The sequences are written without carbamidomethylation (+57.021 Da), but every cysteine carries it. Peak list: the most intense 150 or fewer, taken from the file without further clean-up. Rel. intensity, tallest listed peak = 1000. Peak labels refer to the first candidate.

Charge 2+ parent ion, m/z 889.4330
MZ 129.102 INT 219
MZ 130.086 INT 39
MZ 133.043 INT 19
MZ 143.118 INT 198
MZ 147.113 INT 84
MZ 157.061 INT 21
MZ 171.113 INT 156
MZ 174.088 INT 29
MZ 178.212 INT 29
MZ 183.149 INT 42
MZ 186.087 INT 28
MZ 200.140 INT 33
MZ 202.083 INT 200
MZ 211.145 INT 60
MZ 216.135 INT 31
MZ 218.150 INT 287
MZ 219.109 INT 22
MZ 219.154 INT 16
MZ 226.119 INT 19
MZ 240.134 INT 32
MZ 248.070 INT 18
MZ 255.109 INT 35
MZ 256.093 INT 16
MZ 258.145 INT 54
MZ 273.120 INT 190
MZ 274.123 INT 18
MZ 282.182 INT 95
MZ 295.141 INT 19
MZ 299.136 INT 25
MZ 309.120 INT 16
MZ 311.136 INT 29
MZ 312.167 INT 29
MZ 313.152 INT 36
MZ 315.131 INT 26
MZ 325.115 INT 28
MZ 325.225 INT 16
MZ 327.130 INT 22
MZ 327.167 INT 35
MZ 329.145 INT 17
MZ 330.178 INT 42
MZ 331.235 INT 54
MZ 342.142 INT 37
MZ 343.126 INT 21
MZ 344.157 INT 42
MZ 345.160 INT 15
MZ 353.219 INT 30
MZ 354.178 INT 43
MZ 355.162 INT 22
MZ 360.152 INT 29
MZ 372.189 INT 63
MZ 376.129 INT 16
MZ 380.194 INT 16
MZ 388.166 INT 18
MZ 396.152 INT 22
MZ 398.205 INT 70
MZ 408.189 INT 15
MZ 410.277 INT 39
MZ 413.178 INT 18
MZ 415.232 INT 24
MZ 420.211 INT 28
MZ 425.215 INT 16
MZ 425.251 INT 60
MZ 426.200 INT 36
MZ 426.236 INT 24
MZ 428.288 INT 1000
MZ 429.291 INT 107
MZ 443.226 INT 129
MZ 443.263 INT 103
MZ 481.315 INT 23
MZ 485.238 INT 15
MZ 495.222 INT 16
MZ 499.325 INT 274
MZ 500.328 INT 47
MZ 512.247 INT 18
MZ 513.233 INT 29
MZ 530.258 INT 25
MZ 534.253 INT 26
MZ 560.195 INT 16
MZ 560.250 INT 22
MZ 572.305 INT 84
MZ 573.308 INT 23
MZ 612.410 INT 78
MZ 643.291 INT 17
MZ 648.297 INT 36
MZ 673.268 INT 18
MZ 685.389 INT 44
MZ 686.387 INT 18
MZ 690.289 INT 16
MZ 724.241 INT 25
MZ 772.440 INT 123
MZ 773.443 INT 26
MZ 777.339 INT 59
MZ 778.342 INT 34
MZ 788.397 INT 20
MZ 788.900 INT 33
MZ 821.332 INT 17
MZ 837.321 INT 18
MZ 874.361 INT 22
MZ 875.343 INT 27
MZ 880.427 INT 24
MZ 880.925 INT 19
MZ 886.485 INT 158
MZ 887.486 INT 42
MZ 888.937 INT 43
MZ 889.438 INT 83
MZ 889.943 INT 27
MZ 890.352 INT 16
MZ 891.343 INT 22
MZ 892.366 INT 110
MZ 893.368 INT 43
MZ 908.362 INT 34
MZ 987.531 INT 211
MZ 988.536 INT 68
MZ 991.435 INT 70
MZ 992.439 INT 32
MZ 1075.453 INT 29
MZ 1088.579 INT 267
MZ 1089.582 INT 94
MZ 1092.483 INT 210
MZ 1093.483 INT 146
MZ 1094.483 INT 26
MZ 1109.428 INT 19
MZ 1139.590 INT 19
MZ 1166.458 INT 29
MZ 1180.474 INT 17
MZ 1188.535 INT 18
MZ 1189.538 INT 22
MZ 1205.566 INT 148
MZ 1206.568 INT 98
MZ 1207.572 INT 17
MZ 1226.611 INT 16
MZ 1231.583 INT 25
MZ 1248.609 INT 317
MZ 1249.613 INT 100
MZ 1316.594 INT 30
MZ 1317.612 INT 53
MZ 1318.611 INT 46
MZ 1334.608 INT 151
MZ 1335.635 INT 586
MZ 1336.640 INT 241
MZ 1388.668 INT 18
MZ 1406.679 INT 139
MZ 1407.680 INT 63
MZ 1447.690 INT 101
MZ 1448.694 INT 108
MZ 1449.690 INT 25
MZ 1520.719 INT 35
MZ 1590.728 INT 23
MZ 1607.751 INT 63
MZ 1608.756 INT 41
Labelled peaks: y1 +K = 147.113, y2 +A = 218.150, y3 +L = 331.235, y4 +P = 428.288, y5 +A = 499.325, y6 +L = 612.410, y7 +C = 772.440, y8 +N = 886.485, y9 +T = 987.531, y10 +T = 1088.579, y11 +C = 1248.609, y12 +S = 1335.635, y13 +A = 1406.679, y14 +N = 1520.719, y15 +S = 1607.751, b2 +AV = 171.113, b3 +S = 258.145, b4 +N = 372.189, b5 +A = 443.226, b6 +S = 530.258, b7 +C = 690.289, b11 = 1166.458, y1-H2O = 129.102, y1-NH3 = 130.086, y2-H2O = 200.140, y4-H2O = 410.277, y11-NH3 = 1231.583, y13-H2O = 1388.668, y15-NH3 = 1590.728, b3-H2O = 240.134, b4-H2O = 354.178, b4-NH3 = 355.162, b5-H2O = 425.215, b5-NH3 = 426.200, b6-H2O = 512.247, b6-NH3 = 513.233, b7-NH3 = 673.268, a2 = 143.118, a5 = 415.232, p-H2O++ = 880.427, p++ = 889.438, internal SN-CO = 174.088, internal PL-CO = 183.149, internal NA = 186.087, internal SN = 202.083, internal PL = 211.145, internal SC = 248.070, internal SNA-H2O = 255.109, internal SNA = 273.120, internal CL = 274.123, internal LAP = 282.182, internal CLA = 345.160, internal APLA = 353.219, internal SNAS = 360.152, internal TNC = 376.129, internal NCL = 388.166, imm. C(cam) = 133.043, y2 M+1 = 219.154, y4 M+1 = 429.291, y5 M+1 = 500.328, y7 M+1 = 773.443, p-H2O++ M+1 = 880.925, y8 M+1 = 887.486, p++ M+1 = 889.943, y9 M+1 = 988.536, y10 M+1 = 1089.582, y11 M+1 = 1249.613, y12 M+1 = 1336.640, y13 M+1 = 1407.680, y15 M+1 = 1608.756
Ranked matches:
* AVSNASCTTNCLAPLAK - 0.99
Modified residues: only the fixed ones; Calculated monoisotopic mass: 1776.8499 Da; Share of listed intensity explained: 68%; Neutral mass: 1776.851 Da; Order not fixed by the main ion series: A1-V2

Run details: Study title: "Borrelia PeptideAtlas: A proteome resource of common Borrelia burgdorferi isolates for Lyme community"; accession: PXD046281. Sampled organism(s): Borreliella burgdorferi. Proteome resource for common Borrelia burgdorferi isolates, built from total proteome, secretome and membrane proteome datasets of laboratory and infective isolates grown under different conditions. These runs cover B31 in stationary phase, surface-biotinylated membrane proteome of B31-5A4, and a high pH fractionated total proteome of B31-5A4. Recorded for this sample: run type: fraction series; strain: B31-5A4; extract: total proteome, high pH reversed-phase fractionation; fraction: fraction 7.